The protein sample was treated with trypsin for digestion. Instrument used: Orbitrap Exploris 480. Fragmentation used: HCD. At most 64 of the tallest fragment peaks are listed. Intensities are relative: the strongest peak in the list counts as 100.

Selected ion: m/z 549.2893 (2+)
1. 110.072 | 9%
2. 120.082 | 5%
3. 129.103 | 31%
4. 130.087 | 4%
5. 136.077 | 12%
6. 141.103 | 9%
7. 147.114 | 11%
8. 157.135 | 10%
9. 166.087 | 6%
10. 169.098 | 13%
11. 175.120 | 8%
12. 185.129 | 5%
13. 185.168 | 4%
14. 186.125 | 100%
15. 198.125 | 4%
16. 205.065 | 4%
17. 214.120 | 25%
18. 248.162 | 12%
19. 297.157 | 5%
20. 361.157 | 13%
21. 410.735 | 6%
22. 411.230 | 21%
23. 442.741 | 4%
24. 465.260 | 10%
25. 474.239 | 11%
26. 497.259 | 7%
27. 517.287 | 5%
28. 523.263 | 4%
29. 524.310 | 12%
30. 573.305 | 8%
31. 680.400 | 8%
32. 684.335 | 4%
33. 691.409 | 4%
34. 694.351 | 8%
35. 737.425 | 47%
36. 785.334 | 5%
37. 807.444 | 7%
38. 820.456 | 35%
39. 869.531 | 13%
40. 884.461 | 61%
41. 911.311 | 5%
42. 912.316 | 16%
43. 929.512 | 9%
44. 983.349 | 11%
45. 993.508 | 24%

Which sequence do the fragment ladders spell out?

Precursor (2+) at m/z 549.2893: neutral mass 1096.564 Da.

y-ion series, C-terminus onward, starting at 19.018 (water plus a proton):
y1 147.114: +128.096 = K
y2 248.162: +101.048 = T
y3 411.230: +163.068 = Y
y4 524.310: +113.080 = L/I
y 680.400: +156.090 = tentatively R, or G + V, order unknown
y 737.425: +57.025 = G
y 884.461: +147.036 = M(+15.99)
Remainder from the last y ion to MH+: 213.11 = tentatively G + R, or N + V, order unknown

From the N-terminus, the b series, with one proton (1.007) as its origin:
b2 214.120: +213.113 = tentatively G + R, or N + V, order unknown
b3 361.157: +147.037 = M(+15.99)

Together the steps give (213.113 Da)M[Oxidation]G(156.090 Da)LYTK, with each open stretch written as its mass. Mass does not tell L from I, so L stands for either.

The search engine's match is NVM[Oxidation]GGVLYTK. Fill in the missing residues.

Gap 213.113 -> NV (213.111)
Gap 156.090 -> GV (156.090)
The whole peptide comes to 1096.559 Da, against 1096.564 measured.

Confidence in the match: very strong, 99%
Marked peaks:
* 129.103 = y(1)-H2O
* 130.087 = y(1)-NH3
* 136.077 = imm. Y
* 147.114 = y(1)
* 186.125 = a(2)
* 205.065 = M[Oxidation]G internal
* 214.120 = b(2)
* 248.162 = y(2)
* 297.157 = b(3)-CH4SO
* 361.157 = b(3)
* 410.735 = y(8)-CH4SO^2
* 411.230 = y(3)
* 442.741 = y(8)^2
* 517.287 = prec-CH4SO^2
* 524.310 = y(4)
* 680.400 = y(6)
* 737.425 = y(7)
* 884.461 = y(8)